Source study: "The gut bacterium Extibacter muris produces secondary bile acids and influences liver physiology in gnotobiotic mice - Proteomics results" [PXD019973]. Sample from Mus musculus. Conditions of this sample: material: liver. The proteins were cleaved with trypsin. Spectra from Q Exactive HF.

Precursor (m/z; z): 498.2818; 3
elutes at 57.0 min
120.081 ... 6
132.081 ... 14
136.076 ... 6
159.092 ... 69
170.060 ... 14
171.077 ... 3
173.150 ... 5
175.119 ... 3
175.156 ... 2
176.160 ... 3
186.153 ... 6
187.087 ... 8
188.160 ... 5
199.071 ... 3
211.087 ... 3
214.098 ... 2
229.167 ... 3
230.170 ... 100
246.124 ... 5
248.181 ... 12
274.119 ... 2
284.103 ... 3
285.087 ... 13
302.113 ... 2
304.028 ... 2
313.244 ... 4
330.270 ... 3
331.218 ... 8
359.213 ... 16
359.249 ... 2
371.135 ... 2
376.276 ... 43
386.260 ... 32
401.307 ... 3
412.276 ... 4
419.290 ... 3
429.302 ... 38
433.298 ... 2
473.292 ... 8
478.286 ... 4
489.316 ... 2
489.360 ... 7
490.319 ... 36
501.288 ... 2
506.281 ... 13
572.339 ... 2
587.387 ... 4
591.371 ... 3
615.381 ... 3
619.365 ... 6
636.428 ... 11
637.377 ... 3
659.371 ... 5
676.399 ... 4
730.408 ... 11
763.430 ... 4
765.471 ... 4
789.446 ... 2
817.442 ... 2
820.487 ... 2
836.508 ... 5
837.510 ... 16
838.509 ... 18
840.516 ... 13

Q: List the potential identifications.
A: AK(tmt)WDSWNK(tmt)
Reliability: 99%

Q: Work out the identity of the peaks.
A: 230.17 [intact tag], 159.09 [Imm-W], 376.28 [y1], 429.30 [b2], 490.32 [y2], 730.41 [b4], 473.29 [y2-NH3], 659.37 [y3-NH3], 412.28 [b2-NH3], 676.40 [y3], 763.43 [y4], 587.39 [a3], 615.38 [b3], 401.31 [a2], 359.25 [y1-NH3], 789.45 [a5], 817.44 [b5]